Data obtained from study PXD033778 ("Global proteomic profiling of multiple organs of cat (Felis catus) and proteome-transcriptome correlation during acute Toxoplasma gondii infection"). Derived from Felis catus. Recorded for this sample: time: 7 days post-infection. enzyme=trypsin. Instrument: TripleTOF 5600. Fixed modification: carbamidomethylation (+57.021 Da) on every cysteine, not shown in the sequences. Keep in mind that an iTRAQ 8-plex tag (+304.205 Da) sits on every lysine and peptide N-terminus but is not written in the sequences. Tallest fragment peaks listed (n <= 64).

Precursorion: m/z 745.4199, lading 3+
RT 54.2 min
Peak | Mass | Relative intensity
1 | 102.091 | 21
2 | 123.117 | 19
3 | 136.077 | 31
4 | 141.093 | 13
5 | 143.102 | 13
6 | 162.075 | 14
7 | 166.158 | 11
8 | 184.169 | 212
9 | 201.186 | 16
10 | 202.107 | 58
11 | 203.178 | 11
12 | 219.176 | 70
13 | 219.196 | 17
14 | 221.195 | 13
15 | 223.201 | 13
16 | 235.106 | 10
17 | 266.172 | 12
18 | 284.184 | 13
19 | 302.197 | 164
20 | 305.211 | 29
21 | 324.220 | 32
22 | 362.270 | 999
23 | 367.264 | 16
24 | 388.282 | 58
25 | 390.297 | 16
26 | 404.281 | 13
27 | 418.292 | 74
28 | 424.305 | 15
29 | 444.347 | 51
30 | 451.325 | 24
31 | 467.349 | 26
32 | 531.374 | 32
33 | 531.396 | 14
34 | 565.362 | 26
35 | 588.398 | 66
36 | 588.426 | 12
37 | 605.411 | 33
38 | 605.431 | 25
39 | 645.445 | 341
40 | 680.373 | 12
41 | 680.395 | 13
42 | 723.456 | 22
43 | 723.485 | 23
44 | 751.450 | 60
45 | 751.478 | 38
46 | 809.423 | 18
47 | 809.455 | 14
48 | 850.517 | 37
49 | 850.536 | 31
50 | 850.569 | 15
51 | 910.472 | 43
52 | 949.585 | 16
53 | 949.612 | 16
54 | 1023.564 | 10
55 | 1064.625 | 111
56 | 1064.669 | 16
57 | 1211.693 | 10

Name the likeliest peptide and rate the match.
IIGYVVDFLTEDNK, 0.99

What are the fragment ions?
451.325 -> y1 +K | 565.362 -> y2 +N | 680.395 -> y3 +D | 809.423 -> y4 +E | 910.472 -> y5 +T | 1023.564 -> y6 +L | 418.292 -> b1 +I | 531.374 -> b2 +I | 588.398 -> b3 +G | 751.478 -> b4 +Y | 850.536 -> b5 +V | 949.612 -> b6 +V | 1064.625 -> b7 +D | 1211.693 -> b8 +F | 390.297 -> a1 | 136.077 -> Y immonium | 305.211 -> cleaved tag